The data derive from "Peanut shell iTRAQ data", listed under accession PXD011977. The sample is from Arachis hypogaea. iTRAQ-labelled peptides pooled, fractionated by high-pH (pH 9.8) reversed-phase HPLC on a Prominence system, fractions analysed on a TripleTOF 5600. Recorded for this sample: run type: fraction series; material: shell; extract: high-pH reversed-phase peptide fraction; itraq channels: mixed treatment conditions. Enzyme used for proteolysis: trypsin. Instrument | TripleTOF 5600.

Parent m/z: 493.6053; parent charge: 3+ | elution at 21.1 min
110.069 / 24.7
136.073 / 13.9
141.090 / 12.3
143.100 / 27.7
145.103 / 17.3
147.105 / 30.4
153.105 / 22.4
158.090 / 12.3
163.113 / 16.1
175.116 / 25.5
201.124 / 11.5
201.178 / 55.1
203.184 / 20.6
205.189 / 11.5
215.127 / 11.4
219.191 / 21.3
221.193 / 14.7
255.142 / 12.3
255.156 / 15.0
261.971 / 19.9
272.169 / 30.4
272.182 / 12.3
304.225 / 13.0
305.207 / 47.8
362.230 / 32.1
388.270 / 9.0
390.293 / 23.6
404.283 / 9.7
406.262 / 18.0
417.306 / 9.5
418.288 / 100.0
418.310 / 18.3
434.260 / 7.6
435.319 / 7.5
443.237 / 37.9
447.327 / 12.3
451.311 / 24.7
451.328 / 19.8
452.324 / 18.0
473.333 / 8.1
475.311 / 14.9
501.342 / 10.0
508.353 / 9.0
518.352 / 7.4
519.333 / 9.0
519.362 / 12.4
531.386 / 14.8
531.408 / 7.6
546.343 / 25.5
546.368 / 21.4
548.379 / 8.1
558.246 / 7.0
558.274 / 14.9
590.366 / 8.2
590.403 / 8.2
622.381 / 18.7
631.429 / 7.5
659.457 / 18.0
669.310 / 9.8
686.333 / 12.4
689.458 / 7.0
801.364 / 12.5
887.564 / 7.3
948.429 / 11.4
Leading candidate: (+304.21)-ILFDQDGNPR, probability 0.99
Modified residues: an iTRAQ 8-plex tag on the N-terminus | Share of listed intensity explained: 26% | Bond coverage: 8 of 9 | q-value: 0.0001 | Precursor neutral mass: 1477.794 Da
Peak identities:
110.069 / 24.7 "?"
136.073 / 13.9 "?"
141.090 / 12.3 "?"
143.100 / 27.7 "?"
145.103 / 17.3 "?"
147.105 / 30.4 "?"
153.105 / 22.4 "?"
158.090 / 12.3 "y(1)-NH3"
163.113 / 16.1 "?"
175.116 / 25.5 "y(1)"
201.124 / 11.5 "?"
201.178 / 55.1 "?"
203.184 / 20.6 "?"
205.189 / 11.5 "?"
215.127 / 11.4 "?"
219.191 / 21.3 "?"
221.193 / 14.7 "?"
255.142 / 12.3 "y(2)-NH3"
255.156 / 15.0 "?"
261.971 / 19.9 "?"
272.169 / 30.4 "y(2)"
272.182 / 12.3 "?"
304.225 / 13.0 "?"
305.207 / 47.8 "?"
362.230 / 32.1 "?"
388.270 / 9.0 "?"
390.293 / 23.6 "?"
404.283 / 9.7 "?"
406.262 / 18.0 "?"
417.306 / 9.5 "?"
418.288 / 100.0 "b(1)"
418.310 / 18.3 "?"
434.260 / 7.6 "?"
435.319 / 7.5 "?"
443.237 / 37.9 "y(4)"
447.327 / 12.3 "?"
451.311 / 24.7 "?"
451.328 / 19.8 "?"
452.324 / 18.0 "?"
473.333 / 8.1 "?"
475.311 / 14.9 "?"
501.342 / 10.0 "?"
508.353 / 9.0 "?"
518.352 / 7.4 "?"
519.333 / 9.0 "?"
519.362 / 12.4 "?"
531.386 / 14.8 "b(2)"
531.408 / 7.6 "?"
546.343 / 25.5 "?"
546.368 / 21.4 "?"
548.379 / 8.1 "?"
558.246 / 7.0 "?"
558.274 / 14.9 "y(5)"
590.366 / 8.2 "?"
590.403 / 8.2 "?"
622.381 / 18.7 "?"
631.429 / 7.5 "?"
659.457 / 18.0 "?"
669.310 / 9.8 "y(6)-NH3"
686.333 / 12.4 "y(6)"
689.458 / 7.0 "?"
801.364 / 12.5 "y(7)"
887.564 / 7.3 "?"
948.429 / 11.4 "y(8)"